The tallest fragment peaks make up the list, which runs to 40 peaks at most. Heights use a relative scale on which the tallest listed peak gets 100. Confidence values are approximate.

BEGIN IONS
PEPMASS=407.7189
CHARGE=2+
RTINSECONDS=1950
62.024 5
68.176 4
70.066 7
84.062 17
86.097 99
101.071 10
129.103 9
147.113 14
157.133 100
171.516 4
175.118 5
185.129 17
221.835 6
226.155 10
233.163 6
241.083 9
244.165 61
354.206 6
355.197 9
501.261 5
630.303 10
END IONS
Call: ALEEQPK 98%
Calculated monoisotopic mass: 813.4232 Da | Backbone bonds with an ion: 4 of 6 | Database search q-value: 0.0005 | From protein: N-acetyldiaminopimelate deacetylase (SPD_1922, Q04I78) | Observed mass: 813.423 Da | Residues the ladder does not order: A1-L2, E4-Q5
Labelled peaks:
- Imm-P, 70.07
- Imm-L/I, 86.10
- Imm-Q, 101.07
- y1-18, 129.10
- y1, 147.11
- a2, 157.13
- b2, 185.13
- y2-18, 226.16
- y2, 244.17
- y3-17, 355.20
- y4, 501.26
- y5, 630.30

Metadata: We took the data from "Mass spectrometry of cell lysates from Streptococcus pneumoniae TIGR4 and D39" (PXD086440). The study covers Streptococcus pneumoniae TIGR4 and Streptococcus pneumoniae D39. Digestion: trypsin. Instrument = Q Exactive HF.